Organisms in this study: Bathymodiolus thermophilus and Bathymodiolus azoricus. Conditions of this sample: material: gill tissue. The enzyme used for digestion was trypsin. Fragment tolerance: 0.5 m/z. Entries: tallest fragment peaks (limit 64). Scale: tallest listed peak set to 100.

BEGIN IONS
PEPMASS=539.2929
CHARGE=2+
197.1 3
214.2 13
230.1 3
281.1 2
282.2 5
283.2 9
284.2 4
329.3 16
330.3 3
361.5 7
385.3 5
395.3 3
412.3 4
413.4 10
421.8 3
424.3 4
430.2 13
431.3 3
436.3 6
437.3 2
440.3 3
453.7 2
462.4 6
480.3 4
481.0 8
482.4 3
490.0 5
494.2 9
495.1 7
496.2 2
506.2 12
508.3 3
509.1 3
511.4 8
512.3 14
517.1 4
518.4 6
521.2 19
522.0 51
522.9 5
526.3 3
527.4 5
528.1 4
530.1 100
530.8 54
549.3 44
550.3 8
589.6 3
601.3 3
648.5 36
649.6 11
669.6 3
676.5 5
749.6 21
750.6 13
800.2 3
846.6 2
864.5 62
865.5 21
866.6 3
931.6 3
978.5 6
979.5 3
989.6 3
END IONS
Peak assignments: 530.1 (precursor-H2O++) | 864.5 (y_8) | 549.3 (y_5) | 648.5 (y_6) | 749.6 (y_7) | 865.5 (y_8 iso1) | 329.3 (b_3) | 512.3 (b_5-NH3) | 430.2 (b_4) | 750.6 (y_7 iso1) | 214.2 (b_2) | 649.6 (y_6 iso1) | 481.0 (y_9-H2O++) | 550.3 (y_5 iso1) | 511.4 (b_5-H2O) | 361.5 (y_3) | 978.5 (y_9) | 462.4 (y_4) | 412.3 (b_4-H2O) | 931.6 (b_9) | 197.1 (b_2-NH3) | 979.5 (y_9 iso1) | 431.3 (b_4 iso1) | 846.6 (y_8-H2O)
Peptide: VNDTVSTTLK
Match confidence: 99%
Mods: none; Error: -0.1 ppm; Bonds covered: 8 of 9; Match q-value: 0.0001; Residues the ladder does not order: T8-L9